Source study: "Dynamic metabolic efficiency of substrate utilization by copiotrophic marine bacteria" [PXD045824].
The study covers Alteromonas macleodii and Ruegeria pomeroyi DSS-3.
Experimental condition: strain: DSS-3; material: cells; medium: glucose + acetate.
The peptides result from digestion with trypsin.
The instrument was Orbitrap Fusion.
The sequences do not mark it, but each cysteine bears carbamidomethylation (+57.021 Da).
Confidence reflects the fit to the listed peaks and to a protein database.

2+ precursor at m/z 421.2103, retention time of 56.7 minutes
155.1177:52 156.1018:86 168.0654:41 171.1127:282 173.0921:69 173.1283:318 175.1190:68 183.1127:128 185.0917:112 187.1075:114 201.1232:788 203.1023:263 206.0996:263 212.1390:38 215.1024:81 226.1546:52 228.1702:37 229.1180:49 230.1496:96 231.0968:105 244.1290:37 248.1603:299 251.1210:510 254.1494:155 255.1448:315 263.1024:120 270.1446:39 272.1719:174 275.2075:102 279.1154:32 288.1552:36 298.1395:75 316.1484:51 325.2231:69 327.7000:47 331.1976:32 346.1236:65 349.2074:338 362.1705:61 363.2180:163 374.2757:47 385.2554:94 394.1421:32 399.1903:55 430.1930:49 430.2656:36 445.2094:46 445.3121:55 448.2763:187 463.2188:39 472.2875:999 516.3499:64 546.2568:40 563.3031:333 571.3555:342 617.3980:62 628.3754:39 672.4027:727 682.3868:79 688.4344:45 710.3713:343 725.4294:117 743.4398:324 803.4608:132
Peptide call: MFDVTTK
Match probability: 99%
Chemical formula: C37H60N8O12S; Monoisotopic mass: 840.4051 Da; Precursor error: +1.1 ppm; Explained intensity: 25%; Cleavages seen: 5 of 6; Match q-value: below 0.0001; Protein: Polyribonucleotide nucleotidyltransferase (pnp, Q5LN23); Protein positions: 1-7; Precursor neutral mass: 840.406 Da; Residues the ladder does not order: T6-K7
Peak assignments:
155.1177 52 ?
156.1018 86 ?
168.0654 41 ?
171.1127 282 ?
173.0921 69 ?
173.1283 318 ?
175.1190 68 ?
183.1127 128 ?
185.0917 112 ?
187.1075 114 ?
201.1232 788 ?
203.1023 263 ?
206.0996 263 ?
212.1390 38 ?
215.1024 81 ?
226.1546 52 ?
228.1702 37 ?
229.1180 49 ?
230.1496 96 y2-H2O
231.0968 105 ?
244.1290 37 ?
248.1603 299 y2
251.1210 510 a2
254.1494 155 ?
255.1448 315 ?
263.1024 120 ?
270.1446 39 ?
272.1719 174 ?
275.2075 102 ?
279.1154 32 b2
288.1552 36 ?
298.1395 75 internal DVT-H2O
316.1484 51 internal DVT
325.2231 69 ?
327.7000 47 ?
331.1976 32 y3-H2O
346.1236 65 ?
349.2074 338 y3
362.1705 61 internal FDV
363.2180 163 ?
374.2757 47 ?
385.2554 94 ?
394.1421 32 b3
399.1903 55 ?
430.1930 49 ?
430.2656 36 y4-H2O
445.2094 46 ?
445.3121 55 ?
448.2763 187 y4
463.2188 39 internal FDVT
472.2875 999 ?
516.3499 64 ?
546.2568 40 ?
563.3031 333 y5
571.3555 342 ?
617.3980 62 ?
628.3754 39 ?
672.4027 727 ?
682.3868 79 ?
688.4344 45 ?
710.3713 343 y6
725.4294 117 ?
743.4398 324 ?
803.4608 132 ?